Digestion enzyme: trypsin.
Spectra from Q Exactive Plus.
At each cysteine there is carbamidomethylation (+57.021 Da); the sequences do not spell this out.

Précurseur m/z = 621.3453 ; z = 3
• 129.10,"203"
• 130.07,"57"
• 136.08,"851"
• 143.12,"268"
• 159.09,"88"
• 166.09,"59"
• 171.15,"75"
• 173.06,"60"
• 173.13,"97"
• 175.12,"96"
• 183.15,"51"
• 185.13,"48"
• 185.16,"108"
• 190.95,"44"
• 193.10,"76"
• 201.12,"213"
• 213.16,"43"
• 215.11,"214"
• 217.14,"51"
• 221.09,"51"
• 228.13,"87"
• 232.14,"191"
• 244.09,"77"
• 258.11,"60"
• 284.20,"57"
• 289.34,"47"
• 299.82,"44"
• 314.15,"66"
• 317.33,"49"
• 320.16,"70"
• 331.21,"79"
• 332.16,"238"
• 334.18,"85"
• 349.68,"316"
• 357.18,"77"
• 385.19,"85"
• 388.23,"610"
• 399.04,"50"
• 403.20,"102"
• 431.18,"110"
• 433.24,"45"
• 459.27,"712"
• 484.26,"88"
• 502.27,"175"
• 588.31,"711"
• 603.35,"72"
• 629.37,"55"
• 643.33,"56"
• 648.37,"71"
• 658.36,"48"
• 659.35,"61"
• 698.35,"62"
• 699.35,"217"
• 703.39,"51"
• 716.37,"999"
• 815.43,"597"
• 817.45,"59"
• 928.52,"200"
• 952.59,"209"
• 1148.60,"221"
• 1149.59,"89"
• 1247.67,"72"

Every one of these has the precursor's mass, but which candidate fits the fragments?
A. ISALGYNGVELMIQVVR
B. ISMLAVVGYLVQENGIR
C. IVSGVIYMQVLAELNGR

Answer: B

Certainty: firm, 98%
Matched peaks:
| m/z | ion |
|---|---|
| 136.08 | imm. Y |
| 173.13 | a2 |
| 175.12 | y1 |
| 185.13 | int. LA |
| 185.16 | int. LV-CO |
| 193.10 | int. GY-CO |
| 201.12 | b2 |
| 213.16 | int. LV |
| 221.09 | int. GY |
| 228.13 | int. VQ |
| 244.09 | int. EN |
| 258.11 | int. QE |
| 284.20 | int. LAV |
| 314.15 | b3-H2O |
| 320.16 | int. VGY |
| 332.16 | b3 |
| 334.18 | int. GYL |
| 349.68 | y6-H2O++ |
| 357.18 | int. VQE |
| 403.20 | int. SMLA |
| 459.27 | y4 |
| 588.31 | y5 |
| 698.35 | y6-H2O |
| 699.35 | y6-NH3 |
| 716.37 | y6 |
| 815.43 | y7 |
| 928.52 | y8 |
| 1148.60 | y10 |
| 1247.67 | y11 |